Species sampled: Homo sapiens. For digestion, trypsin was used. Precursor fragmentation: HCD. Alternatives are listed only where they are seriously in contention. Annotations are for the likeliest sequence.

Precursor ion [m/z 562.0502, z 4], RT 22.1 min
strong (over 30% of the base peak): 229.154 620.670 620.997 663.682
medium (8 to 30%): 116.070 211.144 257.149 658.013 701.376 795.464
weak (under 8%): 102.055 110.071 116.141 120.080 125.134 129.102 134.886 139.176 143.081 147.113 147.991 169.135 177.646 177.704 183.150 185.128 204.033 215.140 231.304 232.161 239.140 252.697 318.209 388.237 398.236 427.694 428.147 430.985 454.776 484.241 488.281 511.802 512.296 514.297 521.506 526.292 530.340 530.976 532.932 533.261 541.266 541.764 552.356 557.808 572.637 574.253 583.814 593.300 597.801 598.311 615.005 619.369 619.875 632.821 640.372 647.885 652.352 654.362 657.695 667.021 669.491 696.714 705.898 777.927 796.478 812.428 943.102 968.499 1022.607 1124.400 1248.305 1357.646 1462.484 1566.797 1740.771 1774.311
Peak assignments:
- 147.11: y1 +K
- 530.34: y4 +LRN
- 795.46: y6 +HQ
- 398.24: y6(2+)
- 454.78: y7(2+) +I
- 511.80: y8(2+) +N
- 701.38: y11(2+) +EHI
- 620.67: y16(3+)
- 663.68: y17(3+) +E
- 257.15: b2 +(ac)-TI
- 484.24: b13(3+)
- 129.10: y1-H2O
- 239.14: b2-H2O
- 116.07: a1
- 229.15: a2
- 512.30: int QLRN
- 102.06: Imm-E
- 110.07: Imm-H
Likeliest peptide: (ac)-TIEGSGRTEHINIHQLRNK 90%
PTMs: acetylation on the N-terminus | Calculated mass: 2244.1723 Da | Intensity explained: 51% | Bond coverage: 8 of 18 | Protein: Hematopoietic lineage cell-specific protein (HCLS1, P14317) | Location: 42-60 | Organism: Homo sapiens | Precursor neutral mass: 2244.172 Da | Order not fixed by the main ion series: T1-I2, G4-T8, E9-I11, H14-Q15, L16-N18